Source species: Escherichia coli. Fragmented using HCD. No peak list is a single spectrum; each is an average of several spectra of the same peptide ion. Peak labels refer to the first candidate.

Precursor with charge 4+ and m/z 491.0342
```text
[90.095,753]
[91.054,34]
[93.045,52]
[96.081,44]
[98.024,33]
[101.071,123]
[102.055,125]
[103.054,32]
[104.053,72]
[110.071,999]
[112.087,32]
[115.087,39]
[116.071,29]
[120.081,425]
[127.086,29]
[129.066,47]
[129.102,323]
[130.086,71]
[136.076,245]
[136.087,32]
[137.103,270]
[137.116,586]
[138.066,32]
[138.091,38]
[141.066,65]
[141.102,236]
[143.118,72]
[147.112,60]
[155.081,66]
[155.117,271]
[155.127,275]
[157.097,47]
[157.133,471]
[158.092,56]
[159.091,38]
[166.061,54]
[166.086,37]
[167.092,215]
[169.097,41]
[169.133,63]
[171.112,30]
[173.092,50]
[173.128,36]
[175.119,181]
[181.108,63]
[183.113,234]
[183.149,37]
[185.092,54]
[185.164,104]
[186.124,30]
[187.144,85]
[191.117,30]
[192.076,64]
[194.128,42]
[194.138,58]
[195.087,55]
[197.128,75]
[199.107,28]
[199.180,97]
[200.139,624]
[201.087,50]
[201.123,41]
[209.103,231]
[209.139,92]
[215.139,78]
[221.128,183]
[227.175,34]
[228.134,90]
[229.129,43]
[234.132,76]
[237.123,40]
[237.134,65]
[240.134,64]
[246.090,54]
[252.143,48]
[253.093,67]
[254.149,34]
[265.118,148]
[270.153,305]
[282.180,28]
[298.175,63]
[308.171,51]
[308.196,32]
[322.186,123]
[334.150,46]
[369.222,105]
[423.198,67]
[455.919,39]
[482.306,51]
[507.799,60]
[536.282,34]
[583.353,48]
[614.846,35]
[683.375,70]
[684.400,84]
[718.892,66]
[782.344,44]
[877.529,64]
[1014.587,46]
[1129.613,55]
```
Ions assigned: 110.071 = imm H; 137.116 = y1-18; 155.127 = y1; 200.139 = a2; 228.134 = b2; 252.143 = y2-18; 270.153 = y2; 308.171 = int AHV; 322.186 = int IAH; 369.222 = y3; 423.198 = int AHVD; 455.919 = y12(3+); 482.306 = y4; 507.799 = y9(2+); 583.353 = y5; 614.846 = y11(2+); 683.375 = y12(2+); 684.400 = y6; 718.892 = y13(2+); 877.529 = y8; 1014.587 = y9; 1129.613 = y10
Sequence: NIAIIAHVDHGK[+8.0142]TTLVDK[+8.0142]
Probability: 99%
Molecular formula: C74[13C]12H145N21[15N]4O26
Intensity explained: 34%
From protein: Large ribosomal subunit assembly factor BipA (bipA, P0DTT0)
Species: Escherichia coli